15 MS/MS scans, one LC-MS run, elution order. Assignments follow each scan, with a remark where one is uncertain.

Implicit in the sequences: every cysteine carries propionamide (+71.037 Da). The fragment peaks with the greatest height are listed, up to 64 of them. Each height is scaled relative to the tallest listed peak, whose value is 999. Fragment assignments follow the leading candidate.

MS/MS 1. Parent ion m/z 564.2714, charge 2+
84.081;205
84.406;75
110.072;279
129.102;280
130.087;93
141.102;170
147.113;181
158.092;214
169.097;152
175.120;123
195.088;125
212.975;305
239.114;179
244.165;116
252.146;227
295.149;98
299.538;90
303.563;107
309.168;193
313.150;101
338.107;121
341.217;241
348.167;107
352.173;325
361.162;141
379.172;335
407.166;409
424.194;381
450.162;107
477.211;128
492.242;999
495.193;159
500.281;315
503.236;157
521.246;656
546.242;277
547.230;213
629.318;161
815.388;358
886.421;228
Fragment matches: 147.113 is y1, 244.165 is y2, 341.217 is y3, 629.318 is y7, 815.388 is y9, 886.421 is y10, 492.242 is y11++, 313.150 is b4, 129.102 is y1-H2O, 130.087 is y1-NH3, 84.081 is K-NH3 immonium
Sequence: GSPAGEGSGSPPK (confidence 99%)
Elemental formula: C46H74N14O19 | Matched intensity: 32% | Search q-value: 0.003 | Protein's organism: Bos taurus

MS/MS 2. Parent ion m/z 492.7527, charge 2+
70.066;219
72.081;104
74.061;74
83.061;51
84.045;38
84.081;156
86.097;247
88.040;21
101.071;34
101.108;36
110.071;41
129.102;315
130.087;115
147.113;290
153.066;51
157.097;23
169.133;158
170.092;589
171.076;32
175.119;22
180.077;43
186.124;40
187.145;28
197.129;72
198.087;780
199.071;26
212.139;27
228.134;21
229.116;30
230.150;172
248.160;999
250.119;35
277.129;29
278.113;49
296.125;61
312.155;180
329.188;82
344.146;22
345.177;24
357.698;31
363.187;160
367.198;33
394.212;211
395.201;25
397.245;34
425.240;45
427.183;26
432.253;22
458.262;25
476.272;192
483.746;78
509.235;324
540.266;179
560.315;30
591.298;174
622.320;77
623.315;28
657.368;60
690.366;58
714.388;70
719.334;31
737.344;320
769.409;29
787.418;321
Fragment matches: 147.113 is y1, 248.160 is y2, 363.187 is y3, 476.272 is y4, 591.298 is y5, 690.366 is y6, 787.418 is y7, 198.087 is b2, 394.212 is b4, 509.235 is b5, 622.320 is b6, 737.344 is b7, 129.102 is y1-H2O, 130.087 is y1-NH3, 230.150 is y2-H2O, 345.177 is y3-H2O, 458.262 is y4-H2O, 769.409 is y7-H2O, 180.077 is b2-H2O, 277.129 is b3-H2O, 278.113 is b3-NH3, 719.334 is b7-H2O, 101.071 is a1, 170.092 is a2, 483.746 is precursor-H2O++, 169.133 is PV-CO internal, 197.129 is PV internal, 229.116 is DI internal, 312.155 is PVD internal, 344.146 is DID internal, 425.240 is PVDI internal, 540.266 is PVDID internal, 70.066 is P immonium, 72.081 is V immonium, 74.061 is T immonium, 84.045 is Q-NH3 immonium, 84.081 is K-NH3 immonium, 86.097 is L/I immonium, 88.040 is D immonium, 101.108 is K immonium
Sequence: QS(-18.01)PVDIDTK (confidence 90%)
Elemental formula: C42H69N11O16 | Matched intensity: 89% | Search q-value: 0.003 | Protein's organism: Bos taurus

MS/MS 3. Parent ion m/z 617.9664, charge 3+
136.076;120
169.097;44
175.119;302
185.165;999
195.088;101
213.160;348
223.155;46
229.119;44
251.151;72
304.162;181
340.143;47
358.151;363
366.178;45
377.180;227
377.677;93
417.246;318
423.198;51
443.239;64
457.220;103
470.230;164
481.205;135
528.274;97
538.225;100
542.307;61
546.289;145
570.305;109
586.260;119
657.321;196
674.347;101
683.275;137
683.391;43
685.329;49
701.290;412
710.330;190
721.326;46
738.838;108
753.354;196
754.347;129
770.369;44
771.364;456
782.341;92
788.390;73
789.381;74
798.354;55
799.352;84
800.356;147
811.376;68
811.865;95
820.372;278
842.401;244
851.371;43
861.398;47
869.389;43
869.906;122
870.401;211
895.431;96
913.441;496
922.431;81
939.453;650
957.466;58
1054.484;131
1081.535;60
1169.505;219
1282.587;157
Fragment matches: 175.119 is y1, 304.162 is y2, 417.246 is y3, 546.289 is y4, 674.347 is y5, 771.364 is y6, 842.401 is y7, 939.453 is y8, 470.230 is y8++, 1054.484 is y9, 1169.505 is y10, 1282.587 is y11, 710.330 is y12++, 738.838 is y13++, 820.372 is y14++, 869.906 is y15++, 213.160 is b2, 570.305 is b5, 683.391 is b6, 913.441 is b8, 457.220 is b8++, 1081.535 is b10, 528.274 is y4-H2O, 657.321 is y5-NH3, 753.354 is y6-H2O, 377.180 is y6-H2O++, 377.677 is y6-NH3++, 922.431 is y8-NH3, 811.865 is y14-NH3++, 861.398 is y15-NH3++, 895.431 is b8-H2O, 185.165 is a2, 542.307 is a5, 169.097 is PA internal, 195.088 is GH internal, 223.155 is HL-CO internal, 229.119 is LD internal, 251.151 is HL internal, 358.151 is YGH internal, 366.178 is HLD internal, 423.198 is GHLD internal, 481.205 is HLDD internal, 136.076 is Y immonium, 870.401 is y15++ M+1
Sequence: IVYGHLDDPAN(-17.03)QEIER (confidence 70%)

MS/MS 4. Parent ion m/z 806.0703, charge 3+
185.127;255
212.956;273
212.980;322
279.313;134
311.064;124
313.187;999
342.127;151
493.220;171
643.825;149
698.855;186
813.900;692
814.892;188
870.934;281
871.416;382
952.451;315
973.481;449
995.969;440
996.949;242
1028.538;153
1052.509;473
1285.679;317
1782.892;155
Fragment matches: 973.481 is y9, 1285.679 is y12, 813.900 is y15++, 952.451 is y17++, 995.969 is y18++, 1052.509 is y19++, 185.127 is b2, 313.187 is b3, 698.855 is y13-H2O++, 342.127 is PDQ(+0.98) internal
Sequence: AIQISYNPDQ(+0.98)PSKPNNIESATK (confidence 75%)

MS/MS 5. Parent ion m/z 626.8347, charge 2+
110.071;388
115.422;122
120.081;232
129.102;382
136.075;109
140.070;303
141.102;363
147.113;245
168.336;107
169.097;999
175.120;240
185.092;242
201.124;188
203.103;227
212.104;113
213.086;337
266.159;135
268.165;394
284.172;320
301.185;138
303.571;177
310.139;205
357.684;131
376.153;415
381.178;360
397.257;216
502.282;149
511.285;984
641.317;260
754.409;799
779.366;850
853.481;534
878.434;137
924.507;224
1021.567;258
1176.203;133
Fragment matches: 147.113 is y1, 284.172 is y2, 397.257 is y3, 641.317 is y5, 754.409 is y6, 853.481 is y7, 924.507 is y8, 1021.567 is y9, 511.285 is y9++, 129.102 is y1-H2O, 266.159 is y2-H2O, 502.282 is y9-H2O++, 213.086 is b2-H2O, 310.139 is b3-H2O, 381.178 is b4-H2O, 203.103 is a2, 141.102 is PA-CO internal, 169.097 is PA internal, 268.165 is PAV internal, 110.071 is H immonium
Sequence: ETPAVLEDLHK via the M+1 peak (confidence 99%)
Elemental formula: C55H90N14O19 | Matched intensity: 68% | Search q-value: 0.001 | Protein's organism: Bos taurus

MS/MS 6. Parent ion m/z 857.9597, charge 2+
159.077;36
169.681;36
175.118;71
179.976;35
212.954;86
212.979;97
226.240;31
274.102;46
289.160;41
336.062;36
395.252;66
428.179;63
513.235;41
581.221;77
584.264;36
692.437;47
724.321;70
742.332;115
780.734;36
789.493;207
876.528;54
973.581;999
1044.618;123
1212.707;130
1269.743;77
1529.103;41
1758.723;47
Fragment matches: 175.118 is y1, 692.437 is y6, 789.493 is y7, 876.528 is y8, 973.581 is y9, 1044.618 is y10, 1212.707 is y12, 1269.743 is y13, 159.077 is b2, 742.332 is b9, 428.179 is b5-H2O, 724.321 is b9-H2O, 274.102 is SEG internal
Sequence: SAASEGPAAPSPPPPLLR (confidence 99%)
Elemental formula: C76H123N21O24 | Matched intensity: 74% | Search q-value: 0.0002 | Protein's organism: Bos taurus

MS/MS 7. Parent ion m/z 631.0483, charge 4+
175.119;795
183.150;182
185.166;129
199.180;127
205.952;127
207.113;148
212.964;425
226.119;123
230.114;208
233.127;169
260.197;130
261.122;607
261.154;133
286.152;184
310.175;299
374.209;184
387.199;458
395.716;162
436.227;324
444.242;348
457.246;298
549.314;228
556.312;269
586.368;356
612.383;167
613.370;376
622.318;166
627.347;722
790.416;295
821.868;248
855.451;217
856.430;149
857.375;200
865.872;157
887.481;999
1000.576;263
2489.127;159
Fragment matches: 310.175 is y2, 556.312 is y4, 627.347 is y5, 790.416 is y6, 395.716 is y6++, 457.246 is b4, 865.872 is b15++, 387.199 is y6-NH3++, 821.868 is b14-NH3++, 857.375 is b15-NH3++
Sequence: QKEAETDNLDHYTNAYAVFYK via the M+1 peak (confidence 90%)
Elemental formula: C113H162N28O38 | Matched intensity: 30% | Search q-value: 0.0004 | Protein's organism: Bos taurus

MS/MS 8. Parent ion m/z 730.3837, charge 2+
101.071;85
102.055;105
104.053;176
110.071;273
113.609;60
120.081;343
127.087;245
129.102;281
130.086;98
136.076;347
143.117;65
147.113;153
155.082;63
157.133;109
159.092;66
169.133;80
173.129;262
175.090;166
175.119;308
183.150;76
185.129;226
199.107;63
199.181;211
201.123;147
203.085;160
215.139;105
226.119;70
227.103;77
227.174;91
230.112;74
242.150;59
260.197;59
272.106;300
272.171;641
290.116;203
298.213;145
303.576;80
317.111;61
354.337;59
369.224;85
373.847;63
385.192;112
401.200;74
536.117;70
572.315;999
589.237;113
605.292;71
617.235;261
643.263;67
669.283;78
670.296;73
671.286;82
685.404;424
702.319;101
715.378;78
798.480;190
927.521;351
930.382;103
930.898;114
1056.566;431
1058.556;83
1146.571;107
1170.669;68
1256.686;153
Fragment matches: 175.119 is y1, 572.315 is y5, 685.404 is y6, 798.480 is y7, 927.521 is y8, 1056.566 is y9, 1256.686 is y11, 203.085 is b2, 290.116 is b3, 272.106 is b3-H2O, 385.192 is b4-H2O, 175.090 is a2, 101.071 is Q immonium, 102.055 is E immonium, 104.053 is M immonium
Sequence: AMSIEEILPQATR via the M+1 peak (confidence 99%)
Elemental formula: C62H107N17O21S | Matched intensity: 39% | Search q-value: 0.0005 | Protein's organism: Bos taurus

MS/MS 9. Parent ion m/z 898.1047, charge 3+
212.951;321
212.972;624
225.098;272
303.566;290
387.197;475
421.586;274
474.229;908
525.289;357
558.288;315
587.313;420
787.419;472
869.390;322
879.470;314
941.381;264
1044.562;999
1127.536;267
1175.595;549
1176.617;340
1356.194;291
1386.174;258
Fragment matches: 387.197 is y3, 474.229 is y4, 587.313 is y5, 787.419 is y7, 1044.562 is y10, 1175.595 is y11, 558.288 is b5
Sequence: ITTQNPLNQSSM(+15.99)NAMGSLSILSPDR via the M+1 peak (confidence 40%); or ITTQNPLN(+0.98)QSSM(+15.99)NAMGSLSILSPDR (confidence 20%); or ITTQNPLNQSSM(+15.99)N(+0.98)AMGSLSILSPDR (confidence 15%); or ITTQNPLNQ(+0.98)SSM(+15.99)NAMGSLSILSPDR (confidence 5%)
Either deamidation, or the instrument picked a heavier isotope.
Protein's organism: Bos taurus

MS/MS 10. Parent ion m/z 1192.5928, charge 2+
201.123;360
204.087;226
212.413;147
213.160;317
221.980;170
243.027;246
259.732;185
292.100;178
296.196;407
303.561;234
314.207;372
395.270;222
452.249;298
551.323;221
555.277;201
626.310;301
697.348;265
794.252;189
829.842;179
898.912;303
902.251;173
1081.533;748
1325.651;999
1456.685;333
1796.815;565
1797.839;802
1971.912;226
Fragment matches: 555.277 is y5, 626.310 is y6, 697.348 is y7, 1081.533 is y10, 1325.651 is y12, 1456.685 is y13, 1796.815 is y17, 898.912 is y17++, 213.160 is b2, 314.207 is b3, 296.196 is b3-H2O, 395.270 is b4-H2O, 201.123 is VT internal
Sequence: IVTVSSPAGDMPFPCLAAYGTSK via the M+1 peak (confidence 90%)
Elemental formula: C106H167N25O33S2 | Matched intensity: 61% | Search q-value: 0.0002 | Protein's organism: Bos taurus

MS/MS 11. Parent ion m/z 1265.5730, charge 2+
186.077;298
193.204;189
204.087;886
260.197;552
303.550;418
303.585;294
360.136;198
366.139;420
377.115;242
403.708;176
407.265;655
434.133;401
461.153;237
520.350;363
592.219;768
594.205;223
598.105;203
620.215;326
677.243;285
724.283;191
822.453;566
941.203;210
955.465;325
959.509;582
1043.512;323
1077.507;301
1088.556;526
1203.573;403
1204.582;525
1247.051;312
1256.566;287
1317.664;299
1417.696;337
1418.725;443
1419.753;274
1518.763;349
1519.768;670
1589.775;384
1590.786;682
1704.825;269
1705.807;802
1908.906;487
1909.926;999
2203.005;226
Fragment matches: 260.197 is y2, 407.265 is y3, 520.350 is y4, 822.453 is y7, 959.509 is y8, 1088.556 is y9, 1203.573 is y10, 1417.696 is y12, 1518.763 is y13, 1589.775 is y14, 1704.825 is y15, 1908.906 is y17, 377.115 is b3, 434.133 is b4, 620.215 is b5, 677.243 is b6, 592.219 is a5, 1204.582 is y10 M+1, 1519.768 is y13 M+1, 1590.786 is y14 M+1
Sequence: CSDGWGFDATTLDEHGNMLFLK via the M+2 peak (confidence 99%)
Elemental formula: C111H162N28O36S2 | Matched intensity: 52% | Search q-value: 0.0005 | Protein's organism: Bos taurus

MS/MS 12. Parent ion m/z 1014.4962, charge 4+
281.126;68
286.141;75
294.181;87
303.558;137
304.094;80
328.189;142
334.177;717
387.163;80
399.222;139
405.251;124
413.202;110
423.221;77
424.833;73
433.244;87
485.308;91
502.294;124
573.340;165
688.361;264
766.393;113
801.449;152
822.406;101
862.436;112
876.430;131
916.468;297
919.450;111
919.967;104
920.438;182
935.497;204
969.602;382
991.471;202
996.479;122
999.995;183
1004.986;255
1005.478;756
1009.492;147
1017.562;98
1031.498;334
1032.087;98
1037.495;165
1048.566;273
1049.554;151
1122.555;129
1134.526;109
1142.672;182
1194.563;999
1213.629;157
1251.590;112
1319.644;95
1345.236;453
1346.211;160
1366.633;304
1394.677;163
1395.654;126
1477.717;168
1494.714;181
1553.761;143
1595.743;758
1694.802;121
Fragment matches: 502.294 is y4, 573.340 is y5, 688.361 is y6, 801.449 is y7, 916.468 is y8, 1031.498 is y9, 1194.563 is y10, 1394.677 is y12, 1037.495 is b9, 766.393 is b21+++, 1213.629 is b22++, 1477.717 is y13-CH4SO, 1017.562 is b18-H2O++, 286.141 is ADV internal, 399.222 is ADVL internal
Sequence: SVISYKTEEKPIFSLDTISSAESM(+15.99)SIYDDIDADVLR via the M+1 peak (confidence 90%)
Elemental formula: C177H281N41O65S | Matched intensity: 29% | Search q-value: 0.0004 | Protein's organism: Bos taurus

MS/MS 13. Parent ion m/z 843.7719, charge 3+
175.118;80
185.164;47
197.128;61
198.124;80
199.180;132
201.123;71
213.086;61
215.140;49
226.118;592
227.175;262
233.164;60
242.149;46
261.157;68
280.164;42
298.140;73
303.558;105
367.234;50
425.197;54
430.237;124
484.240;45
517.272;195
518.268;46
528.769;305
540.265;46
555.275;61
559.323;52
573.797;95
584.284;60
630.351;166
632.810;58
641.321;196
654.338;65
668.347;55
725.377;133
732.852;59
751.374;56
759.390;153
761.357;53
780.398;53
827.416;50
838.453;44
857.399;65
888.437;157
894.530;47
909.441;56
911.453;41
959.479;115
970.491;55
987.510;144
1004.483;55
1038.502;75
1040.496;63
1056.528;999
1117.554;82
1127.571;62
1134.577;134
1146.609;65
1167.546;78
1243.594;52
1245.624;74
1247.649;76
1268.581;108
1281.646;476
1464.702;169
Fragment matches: 175.118 is y1, 430.237 is y4, 517.272 is y5, 630.351 is y6, 759.390 is y7, 888.437 is y8, 959.479 is y9, 1056.528 is y10, 528.769 is y10++, 1281.646 is y12, 641.321 is y12++, 261.157 is b2, 559.323 is b5, 987.510 is b9, 1134.577 is b10, 1247.649 is b11, 1038.502 is y10-H2O, 1167.546 is y11-NH3, 584.284 is y11-NH3++, 632.810 is y12-NH3++, 827.416 is y15-NH3++, 970.491 is b9-NH3, 1117.554 is b10-NH3, 233.164 is a2, 198.124 is PQ-CO internal, 199.180 is IL-CO internal, 201.123 is LS internal, 226.118 is PQ internal, 227.175 is IL internal, 242.149 is ALG internal, 298.140 is PAE internal, 540.265 is PAEEL internal
Sequence: FILNALGEEFIPQPAEELSPASR via the M+1 peak (confidence 99%)
Elemental formula: C115H178N28O36 | Matched intensity: 72% | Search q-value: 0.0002 | Protein's organism: Bos taurus

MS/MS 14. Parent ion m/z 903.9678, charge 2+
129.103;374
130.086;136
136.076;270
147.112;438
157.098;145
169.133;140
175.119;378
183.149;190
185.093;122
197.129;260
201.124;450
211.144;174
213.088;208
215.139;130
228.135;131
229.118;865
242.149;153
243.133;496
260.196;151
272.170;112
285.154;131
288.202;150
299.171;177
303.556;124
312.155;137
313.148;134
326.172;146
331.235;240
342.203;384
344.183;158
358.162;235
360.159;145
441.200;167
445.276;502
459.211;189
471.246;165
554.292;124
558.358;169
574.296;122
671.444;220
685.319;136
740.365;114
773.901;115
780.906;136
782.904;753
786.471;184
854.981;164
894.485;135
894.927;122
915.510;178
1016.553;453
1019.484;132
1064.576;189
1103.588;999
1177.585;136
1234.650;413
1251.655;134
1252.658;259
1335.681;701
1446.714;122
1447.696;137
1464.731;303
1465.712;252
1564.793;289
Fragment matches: 147.112 is y1, 260.196 is y2, 331.235 is y3, 445.276 is y4, 558.358 is y5, 671.444 is y6, 786.471 is y7, 915.510 is y8, 1016.553 is y9, 1103.588 is y10, 1234.650 is y11, 1335.681 is y12, 1464.731 is y13, 229.118 is b2, 342.203 is b3, 471.246 is b4, 129.103 is y1-H2O, 130.086 is y1-NH3, 1446.714 is y13-H2O, 1447.696 is y13-NH3, 780.906 is y14-NH3++, 554.292 is b5-H2O, 685.319 is b6-H2O, 201.124 is a2, 215.139 is LE-CO internal, 228.135 is LN internal, 243.133 is LE internal, 299.171 is LNA internal, 326.172 is LET-H2O internal, 344.183 is LET internal, 358.162 is DLE internal, 459.211 is DLET internal
Sequence: LDLETMSTEDLLNALK via the M+1 peak (confidence 99%)
Elemental formula: C77H132N18O29S | Matched intensity: 61% | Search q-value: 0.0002

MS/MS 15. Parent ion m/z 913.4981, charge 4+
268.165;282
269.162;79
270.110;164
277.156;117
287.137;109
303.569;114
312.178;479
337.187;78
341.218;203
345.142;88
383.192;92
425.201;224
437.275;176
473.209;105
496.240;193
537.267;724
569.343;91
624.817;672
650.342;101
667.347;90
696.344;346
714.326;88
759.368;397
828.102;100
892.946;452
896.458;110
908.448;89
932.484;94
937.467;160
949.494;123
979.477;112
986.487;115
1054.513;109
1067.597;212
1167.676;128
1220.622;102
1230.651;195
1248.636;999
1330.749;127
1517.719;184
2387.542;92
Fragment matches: 312.178 is y2, 696.344 is y6, 896.458 is y8, 1054.513 is y10, 1248.636 is y12, 624.817 is y12++, 1517.719 is y15, 759.368 is y15++, 892.946 is y18++, 949.494 is y19++, 341.218 is b3, 1067.597 is b11, 437.275 is b4-NH3, 268.165 is LPG internal, 270.110 is PGD internal, 287.137 is SQA internal, 383.192 is LPGD internal, 537.267 is PGLPGD internal
Sequence: QVLLLDLGSGAVLWSQALPGLPGDPPSASLPTADHR via the M+2 peak (confidence 90%)
Elemental formula: C164H262N44O50 | Matched intensity: 69% | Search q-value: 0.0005 | Protein's organism: Bos taurus

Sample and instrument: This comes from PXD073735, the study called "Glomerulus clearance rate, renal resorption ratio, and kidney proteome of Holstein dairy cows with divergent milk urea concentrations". Sample: Bos taurus. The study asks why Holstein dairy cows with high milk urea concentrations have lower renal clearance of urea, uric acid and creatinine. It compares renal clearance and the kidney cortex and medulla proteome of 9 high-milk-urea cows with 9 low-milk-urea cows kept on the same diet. Conditions of this sample: strain: German Holstein; material: kidney cortex and medulla; medium: total mixed ration, 15% crude protein. Digestion protease: trypsin. Analysis was carried out on Q Exactive HF.